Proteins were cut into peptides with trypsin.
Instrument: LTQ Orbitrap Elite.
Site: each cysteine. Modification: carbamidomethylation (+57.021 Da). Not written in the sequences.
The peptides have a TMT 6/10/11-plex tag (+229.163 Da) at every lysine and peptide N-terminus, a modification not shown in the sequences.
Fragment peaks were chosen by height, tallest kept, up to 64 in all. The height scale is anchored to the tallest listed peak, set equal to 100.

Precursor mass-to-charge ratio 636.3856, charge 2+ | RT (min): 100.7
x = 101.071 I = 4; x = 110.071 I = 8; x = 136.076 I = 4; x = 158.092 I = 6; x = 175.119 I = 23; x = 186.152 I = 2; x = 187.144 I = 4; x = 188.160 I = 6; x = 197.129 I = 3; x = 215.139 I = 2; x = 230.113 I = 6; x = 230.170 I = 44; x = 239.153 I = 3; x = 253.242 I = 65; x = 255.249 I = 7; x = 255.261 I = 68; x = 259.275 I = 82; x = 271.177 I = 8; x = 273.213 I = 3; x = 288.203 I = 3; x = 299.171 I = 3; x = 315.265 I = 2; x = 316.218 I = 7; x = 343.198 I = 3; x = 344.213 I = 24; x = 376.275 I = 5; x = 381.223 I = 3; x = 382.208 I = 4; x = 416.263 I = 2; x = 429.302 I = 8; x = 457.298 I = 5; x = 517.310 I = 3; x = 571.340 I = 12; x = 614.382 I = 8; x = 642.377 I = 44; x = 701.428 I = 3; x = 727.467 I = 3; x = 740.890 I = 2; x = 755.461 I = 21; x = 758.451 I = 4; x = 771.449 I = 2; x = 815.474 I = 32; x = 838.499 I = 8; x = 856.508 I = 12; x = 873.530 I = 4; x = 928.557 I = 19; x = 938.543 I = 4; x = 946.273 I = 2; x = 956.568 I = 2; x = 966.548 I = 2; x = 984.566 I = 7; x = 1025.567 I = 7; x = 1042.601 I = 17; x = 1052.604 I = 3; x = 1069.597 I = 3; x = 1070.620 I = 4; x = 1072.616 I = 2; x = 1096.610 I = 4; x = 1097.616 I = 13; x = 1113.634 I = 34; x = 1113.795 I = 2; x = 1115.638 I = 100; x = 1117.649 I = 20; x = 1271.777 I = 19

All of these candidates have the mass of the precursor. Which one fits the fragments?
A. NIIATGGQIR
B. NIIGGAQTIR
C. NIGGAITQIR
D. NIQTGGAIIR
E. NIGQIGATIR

C, that is, NIGGAITQIR.

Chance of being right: 99%
Annotation: y1 = 175.119; y2 = 288.203; y3 = 416.263; y4 = 517.310; y6 = 701.428; y7 = 758.451; y8 = 815.474; y9 = 928.557; b1 = 344.213; b2 = 457.298; b4 = 571.340; b5 = 642.377; b6 = 755.461; b7 = 856.508; b8 = 984.566; y1-NH3 = 158.092; y2-NH3 = 271.177; b7-H2O = 838.499; b8-H2O = 966.548; a1 = 316.218; a2 = 429.302; a5 = 614.382; a6 = 727.467; a8 = 956.568; internal IGGA = 299.171; internal ITQ = 343.198; immonium Q = 101.071; intact tag = 230.170